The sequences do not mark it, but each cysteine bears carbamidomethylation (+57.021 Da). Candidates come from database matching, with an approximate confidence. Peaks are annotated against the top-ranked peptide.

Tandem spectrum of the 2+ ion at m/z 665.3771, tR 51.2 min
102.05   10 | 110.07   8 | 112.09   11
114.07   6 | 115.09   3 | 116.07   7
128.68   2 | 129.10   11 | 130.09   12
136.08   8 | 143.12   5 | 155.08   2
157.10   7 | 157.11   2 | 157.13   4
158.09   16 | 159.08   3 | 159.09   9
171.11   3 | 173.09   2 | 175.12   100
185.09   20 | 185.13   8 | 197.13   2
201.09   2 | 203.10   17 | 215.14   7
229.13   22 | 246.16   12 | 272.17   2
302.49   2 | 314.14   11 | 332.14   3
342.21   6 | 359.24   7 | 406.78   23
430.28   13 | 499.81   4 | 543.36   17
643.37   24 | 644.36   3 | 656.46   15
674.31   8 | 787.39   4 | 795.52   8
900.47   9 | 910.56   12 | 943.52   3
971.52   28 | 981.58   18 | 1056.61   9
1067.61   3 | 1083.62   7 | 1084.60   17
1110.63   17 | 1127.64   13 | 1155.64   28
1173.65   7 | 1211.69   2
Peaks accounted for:
175.12  y1
246.16  y2
359.24  y3
430.28  y4
543.36  y5
406.78  y7++
499.81  y9++
1127.64  y10
203.10  b2
332.14  b3
674.31  b6
787.39  b7
900.47  b8
971.52  b9
1084.60  b10
1155.64  b11
157.11  y1-H2O
158.09  y1-NH3
229.13  y2-NH3
342.21  y3-NH3
795.52  y7-NH3
910.56  y8-NH3
981.58  y9-NH3
1110.63  y10-NH3
1211.69  y11-NH3
185.09  b2-H2O
314.14  b3-H2O
943.52  a9
1056.61  a10
157.13  internal-LA-CO
173.09  internal-EA-CO
185.13  internal-LA
201.09  internal-EA
102.05  Imm-E
112.09  Imm-R-NH3
Leading candidate: TTEADRILAIAR 99%
Chemical formula: C56H100N18O19
Monoisotopic mass: 1328.7412 Da
Error: -1.2 ppm
Bonds covered: 9 of 11
Protein match: DNA gyrase subunit A (gyrA, A0ACD4B600)
Observed mass: 1328.740 Da

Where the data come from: Taxonomy: Microbacterium sp. Recorded for this sample: strain: HG3. The protein sample was treated with trypsin for digestion. Note that the instrument was Q Exactive HF.